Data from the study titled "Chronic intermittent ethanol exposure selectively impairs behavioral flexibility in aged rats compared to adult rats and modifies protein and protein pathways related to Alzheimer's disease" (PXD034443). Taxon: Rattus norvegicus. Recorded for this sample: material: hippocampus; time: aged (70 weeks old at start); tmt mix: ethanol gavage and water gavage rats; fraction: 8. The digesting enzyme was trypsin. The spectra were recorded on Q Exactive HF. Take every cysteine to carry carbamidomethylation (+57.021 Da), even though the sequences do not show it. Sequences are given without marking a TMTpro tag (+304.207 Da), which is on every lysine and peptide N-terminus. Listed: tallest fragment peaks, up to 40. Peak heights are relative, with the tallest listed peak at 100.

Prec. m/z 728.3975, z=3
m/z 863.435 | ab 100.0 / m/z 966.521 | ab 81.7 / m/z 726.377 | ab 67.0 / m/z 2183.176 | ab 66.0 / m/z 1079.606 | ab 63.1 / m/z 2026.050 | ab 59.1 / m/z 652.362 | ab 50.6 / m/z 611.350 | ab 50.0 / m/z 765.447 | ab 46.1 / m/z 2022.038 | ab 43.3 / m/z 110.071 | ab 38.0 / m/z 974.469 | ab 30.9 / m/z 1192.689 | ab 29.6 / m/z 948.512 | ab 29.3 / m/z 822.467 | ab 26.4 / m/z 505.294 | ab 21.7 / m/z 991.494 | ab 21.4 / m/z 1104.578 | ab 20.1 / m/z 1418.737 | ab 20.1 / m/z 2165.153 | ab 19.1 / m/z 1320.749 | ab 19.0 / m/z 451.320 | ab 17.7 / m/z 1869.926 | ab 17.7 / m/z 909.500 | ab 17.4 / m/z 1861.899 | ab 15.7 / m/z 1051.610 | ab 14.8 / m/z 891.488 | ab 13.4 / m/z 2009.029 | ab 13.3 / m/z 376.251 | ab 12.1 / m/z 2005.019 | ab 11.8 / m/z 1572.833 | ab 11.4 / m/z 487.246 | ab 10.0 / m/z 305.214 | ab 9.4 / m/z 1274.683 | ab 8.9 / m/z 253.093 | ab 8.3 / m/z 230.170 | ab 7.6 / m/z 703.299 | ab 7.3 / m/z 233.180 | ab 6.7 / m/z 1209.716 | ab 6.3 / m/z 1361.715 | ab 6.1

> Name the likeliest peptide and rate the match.
- AEFLGSGLLQHDCK [0.99]

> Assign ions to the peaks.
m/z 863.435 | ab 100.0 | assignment y4 / m/z 966.521 | ab 81.7 | assignment b7 / m/z 726.377 | ab 67.0 | assignment y3 / m/z 2183.176 | ab 66.0 | assignment precursor / m/z 1079.606 | ab 63.1 | assignment b8 / m/z 2026.050 | ab 59.1 | assignment ? / m/z 652.362 | ab 50.6 | assignment b3 / m/z 611.350 | ab 50.0 | assignment y2 / m/z 765.447 | ab 46.1 | assignment b4 / m/z 2022.038 | ab 43.3 | assignment ? / m/z 110.071 | ab 38.0 | assignment imm. H / m/z 974.469 | ab 30.9 | assignment y5-NH3 / m/z 1192.689 | ab 29.6 | assignment b9 / m/z 948.512 | ab 29.3 | assignment b7-H2O / m/z 822.467 | ab 26.4 | assignment b5 / m/z 505.294 | ab 21.7 | assignment b2 / m/z 991.494 | ab 21.4 | assignment y5 / m/z 1104.578 | ab 20.1 | assignment y6 / m/z 1418.737 | ab 20.1 | assignment y10 / m/z 2165.153 | ab 19.1 | assignment ? / m/z 1320.749 | ab 19.0 | assignment b10 / m/z 451.320 | ab 17.7 | assignment y1 / m/z 1869.926 | ab 17.7 | assignment ? / m/z 909.500 | ab 17.4 | assignment b6 / m/z 1861.899 | ab 15.7 | assignment ? / m/z 1051.610 | ab 14.8 | assignment a8 / m/z 891.488 | ab 13.4 | assignment b6-H2O / m/z 2009.029 | ab 13.3 | assignment ? / m/z 376.251 | ab 12.1 | assignment b1 / m/z 2005.019 | ab 11.8 | assignment ? / m/z 1572.833 | ab 11.4 | assignment b12 / m/z 487.246 | ab 10.0 | assignment y5-H2O^2+ / m/z 305.214 | ab 9.4 | assignment tag ion / m/z 1274.683 | ab 8.9 | assignment y8 / m/z 253.093 | ab 8.3 | assignment HD internal / m/z 230.170 | ab 7.6 | assignment ? / m/z 703.299 | ab 7.3 | assignment ? / m/z 233.180 | ab 6.7 | assignment ? / m/z 1209.716 | ab 6.3 | assignment ? / m/z 1361.715 | ab 6.1 | assignment y9

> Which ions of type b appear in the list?
b1, b2, b3, b4, b5, b6, b7, b8, b9, b10 and b12.

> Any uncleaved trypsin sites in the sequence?
None present.